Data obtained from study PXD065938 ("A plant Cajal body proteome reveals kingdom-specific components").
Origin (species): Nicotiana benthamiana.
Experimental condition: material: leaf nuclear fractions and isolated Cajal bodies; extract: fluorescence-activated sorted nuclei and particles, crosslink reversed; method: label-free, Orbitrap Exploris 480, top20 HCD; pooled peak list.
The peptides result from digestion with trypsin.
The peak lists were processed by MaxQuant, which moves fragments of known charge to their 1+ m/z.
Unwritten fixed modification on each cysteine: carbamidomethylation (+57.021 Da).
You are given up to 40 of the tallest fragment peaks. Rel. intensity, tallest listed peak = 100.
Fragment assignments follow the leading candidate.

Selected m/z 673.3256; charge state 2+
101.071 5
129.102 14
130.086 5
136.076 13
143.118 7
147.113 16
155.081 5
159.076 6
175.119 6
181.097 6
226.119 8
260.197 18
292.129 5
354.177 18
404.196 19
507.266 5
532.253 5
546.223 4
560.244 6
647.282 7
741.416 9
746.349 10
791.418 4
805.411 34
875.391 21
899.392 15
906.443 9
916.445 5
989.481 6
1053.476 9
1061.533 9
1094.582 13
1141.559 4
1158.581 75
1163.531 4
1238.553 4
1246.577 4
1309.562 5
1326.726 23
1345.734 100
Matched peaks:
m/z 147.113: y1
m/z 404.196: y3
m/z 532.253: y5
m/z 647.282: y6
m/z 746.349: y7
m/z 875.391: y8
m/z 1246.577: y12
m/z 130.086: y1-17
m/z 226.119: b3-18
m/z 129.102: a2
Leading candidate: VGSNIEVDGAPCK [near certain]
Elemental formula: C55H92N16O21S
Calculated mass: 1344.6344 Da
Explained intensity: 20%
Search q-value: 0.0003